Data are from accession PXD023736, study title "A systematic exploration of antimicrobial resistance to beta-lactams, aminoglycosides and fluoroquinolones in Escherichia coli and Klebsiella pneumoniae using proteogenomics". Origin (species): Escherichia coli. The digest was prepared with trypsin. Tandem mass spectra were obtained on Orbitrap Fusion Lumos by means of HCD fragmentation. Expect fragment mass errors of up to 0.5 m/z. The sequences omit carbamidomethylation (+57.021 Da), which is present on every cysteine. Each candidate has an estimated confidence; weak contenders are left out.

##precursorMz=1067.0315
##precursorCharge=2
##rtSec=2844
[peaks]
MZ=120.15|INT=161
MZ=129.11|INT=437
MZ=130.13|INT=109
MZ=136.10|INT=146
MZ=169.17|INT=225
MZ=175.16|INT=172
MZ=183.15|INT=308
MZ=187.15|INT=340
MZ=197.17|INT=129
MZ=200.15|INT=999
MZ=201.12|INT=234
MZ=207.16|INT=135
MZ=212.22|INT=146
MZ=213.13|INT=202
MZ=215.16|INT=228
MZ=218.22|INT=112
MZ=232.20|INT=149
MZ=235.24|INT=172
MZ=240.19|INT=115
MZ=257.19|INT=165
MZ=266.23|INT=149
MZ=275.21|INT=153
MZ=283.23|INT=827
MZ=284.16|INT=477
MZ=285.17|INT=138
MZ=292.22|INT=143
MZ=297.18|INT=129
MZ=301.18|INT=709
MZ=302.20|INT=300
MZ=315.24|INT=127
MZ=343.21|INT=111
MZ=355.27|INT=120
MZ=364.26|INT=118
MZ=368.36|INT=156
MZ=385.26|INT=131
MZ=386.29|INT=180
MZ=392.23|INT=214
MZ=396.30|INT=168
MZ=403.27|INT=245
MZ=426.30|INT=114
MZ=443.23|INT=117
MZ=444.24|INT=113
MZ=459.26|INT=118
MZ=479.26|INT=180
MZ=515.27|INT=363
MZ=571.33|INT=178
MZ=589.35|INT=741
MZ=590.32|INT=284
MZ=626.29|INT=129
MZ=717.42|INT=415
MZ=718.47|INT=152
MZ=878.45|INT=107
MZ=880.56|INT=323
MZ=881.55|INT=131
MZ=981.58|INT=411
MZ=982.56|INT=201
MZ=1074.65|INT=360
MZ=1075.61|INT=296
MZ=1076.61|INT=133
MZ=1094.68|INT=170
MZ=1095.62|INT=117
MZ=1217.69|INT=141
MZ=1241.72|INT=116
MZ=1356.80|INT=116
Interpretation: AQTISFEDFITYKGEQGAK [secure]
Formula: C96H145N23O32
Theoretical neutral mass: 2132.0426 Da
Precursor error: +2.7 ppm
Protein: Ribosome-binding ATPase YchF (ychF, P0ABU3)
Protein's organism: Escherichia coli
Fragment matches:
m/z 200.15: b2
m/z 283.23: b3-H2O
m/z 589.35: y6
m/z 301.18: b3
m/z 129.11: y1-H2O
m/z 717.42: y7
m/z 981.58: y9
m/z 515.27: y5-NH3
m/z 880.56: y8
m/z 183.15: b2-NH3
m/z 590.32: y6 isotope
m/z 403.27: y4
m/z 982.56: y9 isotope
m/z 386.29: a4 or y4-NH3
m/z 571.33: y6-H2O
m/z 1094.68: y10
m/z 396.30: b4-H2O
m/z 257.19: y3-H2O
m/z 120.15: imm F
m/z 275.21: y3
m/z 718.47: y7 isotope
m/z 136.10: imm Y
m/z 881.55: y8 isotope
m/z 385.26: y4-H2O
m/z 1095.62: y10 isotope
m/z 1241.72: y11
m/z 1356.80: y12
m/z 218.22: y2